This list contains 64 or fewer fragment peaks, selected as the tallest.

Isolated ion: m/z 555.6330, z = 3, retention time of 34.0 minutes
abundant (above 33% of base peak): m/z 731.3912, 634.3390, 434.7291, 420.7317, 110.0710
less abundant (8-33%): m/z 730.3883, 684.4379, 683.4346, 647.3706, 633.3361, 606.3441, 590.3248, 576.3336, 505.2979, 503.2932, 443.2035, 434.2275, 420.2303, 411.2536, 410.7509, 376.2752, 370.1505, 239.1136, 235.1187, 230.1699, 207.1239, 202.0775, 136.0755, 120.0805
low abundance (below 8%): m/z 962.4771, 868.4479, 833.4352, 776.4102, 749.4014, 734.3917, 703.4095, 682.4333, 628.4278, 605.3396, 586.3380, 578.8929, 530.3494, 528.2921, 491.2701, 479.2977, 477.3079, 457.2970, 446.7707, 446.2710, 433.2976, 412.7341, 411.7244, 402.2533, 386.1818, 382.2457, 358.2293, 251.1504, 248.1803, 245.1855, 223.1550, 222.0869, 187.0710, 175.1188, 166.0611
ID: (tmt)-FQAAQ(deam)GELSGALSR [99%]
Mods: a TMT 6/10/11-plex tag on the N-terminus and deamidation on Q5
Formula: C69[13C]4H118N19[15N]O24
Calculated monoisotopic mass: 1663.8732 Da
Mass error: +2.4 ppm
Share of listed intensity explained: 19%
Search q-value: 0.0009
Observed mass: 1663.877 Da
Residues the ladder does not order: F1-Q2, A11-S13
Explained peaks: 120.08 -> Imm-F, 175.12 -> y1, 230.17 -> intact tag, 446.27 -> y4, 503.29 -> y5, 505.30 -> b2, 576.33 -> b3, 590.32 -> y6, 647.37 -> b4, 703.41 -> y7, 776.41 -> b5, 833.44 -> b6, 962.48 -> b7

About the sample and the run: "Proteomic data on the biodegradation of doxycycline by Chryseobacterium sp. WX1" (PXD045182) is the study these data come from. Species of origin: Chryseobacterium sp. P567. Recorded for this sample: strain: WX1; material: cells; time: 24 h; medium: doxycycline degradation medium. Proteolytic enzyme: trypsin. Instrument: Orbitrap Exploris 480, HCD.